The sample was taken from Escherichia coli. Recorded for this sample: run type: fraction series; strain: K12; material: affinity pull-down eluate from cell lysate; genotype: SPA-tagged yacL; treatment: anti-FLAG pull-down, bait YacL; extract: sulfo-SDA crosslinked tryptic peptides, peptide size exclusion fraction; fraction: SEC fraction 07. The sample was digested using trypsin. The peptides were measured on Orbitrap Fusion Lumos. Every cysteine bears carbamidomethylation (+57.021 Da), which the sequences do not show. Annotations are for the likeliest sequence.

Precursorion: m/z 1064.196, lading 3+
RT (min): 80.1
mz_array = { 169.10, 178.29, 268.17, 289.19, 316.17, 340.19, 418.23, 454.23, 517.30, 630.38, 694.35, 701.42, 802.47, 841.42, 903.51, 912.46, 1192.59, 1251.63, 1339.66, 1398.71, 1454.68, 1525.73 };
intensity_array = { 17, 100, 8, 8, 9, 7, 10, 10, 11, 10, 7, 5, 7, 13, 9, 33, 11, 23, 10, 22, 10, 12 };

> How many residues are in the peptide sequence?
It has 30 residues.

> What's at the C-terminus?
It is lysine (K).

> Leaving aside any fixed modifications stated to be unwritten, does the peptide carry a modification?
Nope.

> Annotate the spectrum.
912.46 (b9), 1251.63 (b12), 1398.71 (b13), 169.10 (AP internal), 841.42 (b8), 1525.73 (y14), 1192.59 (y11), 517.30 (y5), 454.23 (PAVAD internal), 418.23 (y4), 630.38 (y6), 1339.66 (y12), 1454.68 (y13), 316.17 (FAP internal), 903.51 (y9), 289.19 (y3), 268.17 (PAV internal), 694.35 (b7), 340.19 (PLE internal), 802.47 (y8), 701.42 (y7)

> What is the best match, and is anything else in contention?
LDGASLHFAPLEFPAVADFECTTALVEAAK, probability 0.99

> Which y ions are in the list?
y3, y4, y5, y6, y7, y8, y9, y11, y12, y13 and y14.

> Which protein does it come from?
Uridine phosphorylase (udp, P12758), residues 116 to 145.

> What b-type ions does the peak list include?
b7, b8, b9, b12 and b13.

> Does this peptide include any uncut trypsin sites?
Count: 0.